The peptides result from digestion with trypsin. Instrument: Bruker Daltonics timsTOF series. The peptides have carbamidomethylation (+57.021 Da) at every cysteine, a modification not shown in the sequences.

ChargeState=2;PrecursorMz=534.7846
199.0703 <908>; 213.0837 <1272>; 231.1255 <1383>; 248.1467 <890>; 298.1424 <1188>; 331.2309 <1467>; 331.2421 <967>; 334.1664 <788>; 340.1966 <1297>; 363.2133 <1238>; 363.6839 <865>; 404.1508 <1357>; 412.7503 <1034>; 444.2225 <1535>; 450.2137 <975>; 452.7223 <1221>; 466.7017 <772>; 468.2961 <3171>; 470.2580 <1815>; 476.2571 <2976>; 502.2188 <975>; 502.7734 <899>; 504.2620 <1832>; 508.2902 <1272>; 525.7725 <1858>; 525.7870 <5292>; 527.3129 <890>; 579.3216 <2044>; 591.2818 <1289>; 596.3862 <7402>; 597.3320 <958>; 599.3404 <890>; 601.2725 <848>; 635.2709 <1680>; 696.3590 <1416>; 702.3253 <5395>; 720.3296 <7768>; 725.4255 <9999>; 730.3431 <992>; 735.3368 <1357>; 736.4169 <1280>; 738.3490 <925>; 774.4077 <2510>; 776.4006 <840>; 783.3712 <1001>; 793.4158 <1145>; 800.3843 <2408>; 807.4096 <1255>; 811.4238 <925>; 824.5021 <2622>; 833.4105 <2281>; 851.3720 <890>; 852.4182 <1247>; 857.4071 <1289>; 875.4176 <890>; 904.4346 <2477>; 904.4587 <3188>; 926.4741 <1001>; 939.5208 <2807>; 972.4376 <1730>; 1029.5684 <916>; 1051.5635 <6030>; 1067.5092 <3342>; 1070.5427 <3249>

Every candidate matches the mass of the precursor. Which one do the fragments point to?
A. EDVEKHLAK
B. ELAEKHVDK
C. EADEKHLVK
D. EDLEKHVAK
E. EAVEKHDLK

Option A, EDVEKHLAK.

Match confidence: high
Annotation: y3 at 331.2309; y4 at 468.2961; y5 at 596.3862; y6 at 725.4255; y6(2+) at 363.2133; y7 at 824.5021; y7(2+) at 412.7503; y8 at 939.5208; y8(2+) at 470.2580; b5 at 601.2725; b6 at 738.3490; b6-18 at 720.3296; b7-18 at 833.4105; b8-18 at 904.4587; b8-18(2+) at 452.7223; p-18(2+) at 525.7870